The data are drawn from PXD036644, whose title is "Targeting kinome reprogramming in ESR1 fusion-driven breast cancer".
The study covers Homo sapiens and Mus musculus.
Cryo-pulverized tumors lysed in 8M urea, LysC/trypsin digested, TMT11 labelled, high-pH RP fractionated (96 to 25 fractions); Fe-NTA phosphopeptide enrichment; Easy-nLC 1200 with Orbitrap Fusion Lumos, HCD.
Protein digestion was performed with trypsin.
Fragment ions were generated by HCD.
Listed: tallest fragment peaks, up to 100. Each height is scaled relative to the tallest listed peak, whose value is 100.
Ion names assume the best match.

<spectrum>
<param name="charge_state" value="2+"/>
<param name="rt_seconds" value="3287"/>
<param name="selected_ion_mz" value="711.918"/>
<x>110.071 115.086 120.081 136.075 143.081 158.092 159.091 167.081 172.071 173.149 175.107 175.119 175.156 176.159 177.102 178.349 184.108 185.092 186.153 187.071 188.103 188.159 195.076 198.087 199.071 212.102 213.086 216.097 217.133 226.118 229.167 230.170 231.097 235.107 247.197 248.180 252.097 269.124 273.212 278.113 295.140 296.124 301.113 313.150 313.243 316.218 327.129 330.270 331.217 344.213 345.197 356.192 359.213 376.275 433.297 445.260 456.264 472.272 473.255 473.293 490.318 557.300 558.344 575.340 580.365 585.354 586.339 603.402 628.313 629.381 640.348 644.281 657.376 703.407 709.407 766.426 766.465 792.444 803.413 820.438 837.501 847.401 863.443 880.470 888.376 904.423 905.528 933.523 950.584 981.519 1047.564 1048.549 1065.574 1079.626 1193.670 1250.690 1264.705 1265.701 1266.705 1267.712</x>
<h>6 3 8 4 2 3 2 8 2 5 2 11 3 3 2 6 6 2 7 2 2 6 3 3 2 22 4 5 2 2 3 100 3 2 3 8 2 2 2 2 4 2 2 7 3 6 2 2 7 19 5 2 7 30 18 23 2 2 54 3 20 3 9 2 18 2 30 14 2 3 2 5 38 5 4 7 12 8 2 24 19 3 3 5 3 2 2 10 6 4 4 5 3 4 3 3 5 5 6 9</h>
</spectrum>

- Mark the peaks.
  {"y1": 376.28, "y2": 490.32, "y3": 603.40, "y4": 766.47, "y5": 837.50, "y6": 950.58, "y7": 1079.63, "b1": 344.21, "b2": 473.26, "b3": 586.34, "b4": 657.38, "b5": 820.44, "b6": 933.52, "b7": 1047.56, "y2-17": 473.29, "b4-17": 640.35, "b5-17": 803.41, "a1": 316.22, "a2": 445.26, "a3": 558.34, "a4": 629.38, "a5": 792.44, "a6": 905.53, "parent-17^2+": 703.41, "internal-AY": 235.11, "Imm-Y": 136.08, "intact tag": 230.17}

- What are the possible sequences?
  [+229.1629]-NEIAYLNK[+229.1629], probability 0.99